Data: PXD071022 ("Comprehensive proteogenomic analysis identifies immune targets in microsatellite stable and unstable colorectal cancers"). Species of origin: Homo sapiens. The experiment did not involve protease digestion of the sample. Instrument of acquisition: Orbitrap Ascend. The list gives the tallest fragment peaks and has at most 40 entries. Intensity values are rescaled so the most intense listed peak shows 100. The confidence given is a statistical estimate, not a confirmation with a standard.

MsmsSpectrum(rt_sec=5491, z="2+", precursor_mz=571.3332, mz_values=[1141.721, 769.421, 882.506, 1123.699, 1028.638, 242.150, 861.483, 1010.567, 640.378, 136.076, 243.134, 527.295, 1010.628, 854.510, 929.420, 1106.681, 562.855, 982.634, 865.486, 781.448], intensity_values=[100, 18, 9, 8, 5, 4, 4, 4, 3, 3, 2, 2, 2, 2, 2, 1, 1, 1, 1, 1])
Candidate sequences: {"RLQELELQL": "98%"}
Modifications: none
Elemental formula: C50H88N14O16
Calculated mass: 1140.6503 Da
Mass error: +1.4 ppm
Explained intensity: 26%
From protein: Zinc finger protein 292 (ZNF292, O60281)
Protein's organism: Homo sapiens
Observed mass: 1140.652 Da
Assigned peaks: y2-H2O (242.150); y2-NH3 (243.134); b4 (527.295); b5 (640.378); b6 (769.421); a7 (854.510); b7-NH3 (865.486); b7 (882.506); b8 (1010.567)